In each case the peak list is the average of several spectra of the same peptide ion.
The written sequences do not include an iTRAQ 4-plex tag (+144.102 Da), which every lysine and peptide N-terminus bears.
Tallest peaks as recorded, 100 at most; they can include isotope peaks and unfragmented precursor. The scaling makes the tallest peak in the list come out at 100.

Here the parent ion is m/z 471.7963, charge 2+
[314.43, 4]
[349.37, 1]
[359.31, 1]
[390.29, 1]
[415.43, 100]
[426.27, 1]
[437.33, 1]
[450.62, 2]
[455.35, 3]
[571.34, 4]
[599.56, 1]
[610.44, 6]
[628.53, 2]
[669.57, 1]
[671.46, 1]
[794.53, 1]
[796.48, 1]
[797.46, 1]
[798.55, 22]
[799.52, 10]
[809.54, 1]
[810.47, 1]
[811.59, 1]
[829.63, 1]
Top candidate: LNVRPSI (probable)
PTMs: only the fixed ones
Monoisotopic mass: 941.5780 Da
Bond coverage: 2 of 6
Stretches of unproven order: L1-N2, V3-R4, P5-I7
Annotated peaks: b4(2+) (314.43) | y4-17 (455.35) | y5 (571.34) | b4-17 (610.44)

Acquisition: Material from Arabidopsis thaliana was analysed. Fragmentation by CID. Fragment m/z values are accurate only to about 0.5.